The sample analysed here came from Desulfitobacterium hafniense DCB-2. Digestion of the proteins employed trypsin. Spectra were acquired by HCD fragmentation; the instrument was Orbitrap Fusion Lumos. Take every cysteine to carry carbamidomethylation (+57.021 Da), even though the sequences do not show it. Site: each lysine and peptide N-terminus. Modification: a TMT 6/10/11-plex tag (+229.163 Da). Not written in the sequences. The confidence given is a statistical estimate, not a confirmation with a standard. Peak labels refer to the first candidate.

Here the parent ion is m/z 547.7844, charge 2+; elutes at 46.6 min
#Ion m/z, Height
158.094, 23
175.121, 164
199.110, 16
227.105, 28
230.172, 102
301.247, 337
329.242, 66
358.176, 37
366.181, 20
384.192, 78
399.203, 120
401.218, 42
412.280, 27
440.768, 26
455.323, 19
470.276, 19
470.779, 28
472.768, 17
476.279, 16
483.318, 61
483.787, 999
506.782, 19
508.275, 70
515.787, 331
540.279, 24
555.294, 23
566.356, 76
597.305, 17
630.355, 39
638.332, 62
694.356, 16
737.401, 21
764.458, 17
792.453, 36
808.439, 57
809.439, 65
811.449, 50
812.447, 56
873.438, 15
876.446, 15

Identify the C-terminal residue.
Arginine, symbol R.

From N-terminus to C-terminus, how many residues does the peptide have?
The peptide is 7 residues long.

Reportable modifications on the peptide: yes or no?
The answer is yes: oxidation on M2 and oxidation on M4.

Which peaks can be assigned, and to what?
158.09 = y(1)-NH3 | 175.12 = y(1) | 230.17 = cleaved tag | 301.25 = a(1) | 329.24 = b(1) | 384.19 = y(3)-NH3 | 401.22 = y(3) | 412.28 = b(2)-CH4SO | 476.28 = b(2) | 483.32 = b(3)-CH4SO | 515.79 = p-CH4SO++ | 555.29 = y(5)-CH4SO | 630.36 = b(4)-CH4SO | 694.36 = b(4)

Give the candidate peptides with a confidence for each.
#1 VM[Oxidation]AM[Oxidation]PER, almost certain

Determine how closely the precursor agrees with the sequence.
Calculated m/z: 547.7804; error: +7.3 ppm.

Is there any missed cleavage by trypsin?
No site was missed.

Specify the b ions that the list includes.
b1, b2 and b4.

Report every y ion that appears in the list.
y1 and y3.